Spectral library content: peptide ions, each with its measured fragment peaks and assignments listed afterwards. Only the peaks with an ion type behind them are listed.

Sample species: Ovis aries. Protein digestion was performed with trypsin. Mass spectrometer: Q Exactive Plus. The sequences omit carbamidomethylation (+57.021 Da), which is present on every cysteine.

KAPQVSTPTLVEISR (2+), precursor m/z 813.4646
175.119, 125 "y1"
198.124, 124 "internal PQ-CO"
200.138, 66 "b2"
226.118, 829 "internal PQ"
325.187, 402 "internal PQV"
375.235, 98 "y3"
412.219, 79 "internal PQVS"
504.280, 82 "y4"
603.345, 72 "y5"
705.389, 74 "y13-NH3 2+"
713.898, 192 "y13 2+"
914.530, 906 "y8"
1015.578, 271 "y9"
1102.608, 999 "y10"
1201.677, 662 "y11"
1312.705, 68 "y12-NH3"
1329.738, 145 "y12"
1426.792, 165 "y13"
1497.827, 66 "y14"
Reliability: confident, 99%

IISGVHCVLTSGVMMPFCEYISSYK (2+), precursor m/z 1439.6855
298.097, 207 "internal HC"
310.176, 201 "y2"
357.213, 128 "internal ISGV"
397.209, 180 "y3"
405.159, 156 "internal PFC"
453.144, 156 "internal CEY"
484.240, 573 "y4"
534.201, 361 "internal PFCE"
579.364, 195 "a6"
597.325, 290 "y5"
607.357, 388 "b6"
697.264, 365 "internal PFCEY"
739.391, 191 "a7"
760.386, 299 "y6"
767.387, 579 "b7"
810.348, 224 "internal PFCEYI"
838.457, 162 "a8"
866.456, 646 "b8"
979.541, 516 "b9"
1049.463, 185 "y8"
1062.580, 201 "b10-H2O"
1080.590, 183 "b10"
1206.634, 133 "b12-H2O"
1224.641, 187 "b12"
1293.583, 999 "y10"
1323.712, 430 "b13"
1424.622, 253 "y11"
1454.750, 494 "b14"
1555.662, 238 "y12"
1585.792, 589 "b15"
1711.757, 226 "y14"
1798.783, 201 "y15"
1899.837, 281 "y16"
2012.927, 258 "y17"
Reliability: confident, 99%

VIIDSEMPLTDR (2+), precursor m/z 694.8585
102.055, 54 "imm E"
104.053, 56 "imm M"
158.092, 53 "y1-NH3"
175.119, 518 "y1"
185.165, 999 "a2"
199.181, 141 "internal II-CO"
201.123, 133 "internal ID-CO"
213.160, 601 "b2"
217.082, 103 "internal SE"
227.175, 73 "internal II"
229.118, 134 "internal ID"
314.100, 59 "internal DSE-H2O"
316.148, 54 "internal IDS"
332.107, 68 "internal DSE"
584.305, 120 "y5-NH3"
601.330, 685 "y5"
732.370, 423 "y6"
861.411, 152 "y7"
948.445, 630 "y8"
1045.463, 65 "y9-H2O"
1063.471, 766 "y9"
1158.540, 54 "y10-H2O"
1176.556, 671 "y10"
Reliability: confident, 99%

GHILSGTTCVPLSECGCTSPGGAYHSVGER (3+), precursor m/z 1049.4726
290.160, 63 "b3-H2O"
308.171, 755 "b3"
361.183, 177 "y3"
421.256, 180 "b4"
460.250, 97 "y4"
508.287, 78 "b5"
547.284, 342 "y5"
565.271, 228 "y11 2+"
666.350, 66 "b7"
684.340, 216 "y6"
847.409, 142 "y7"
918.443, 83 "y8"
927.437, 128 "b9"
975.463, 86 "y9"
998.508, 67 "a10"
1008.490, 78 "b10-H2O"
1026.507, 337 "b10"
1032.485, 162 "y10"
1060.956, 211 "y20 2+"
1112.516, 68 "y11-NH3"
1129.538, 999 "y11"
1216.569, 320 "y12"
1317.619, 231 "y13"
1534.675, 211 "y15"
1694.689, 177 "y16"
1823.735, 115 "y17"
1910.791, 221 "y18"
2102.876, 64 "y20-H2O"
2120.923, 599 "y20"
Reliability: confident, 99%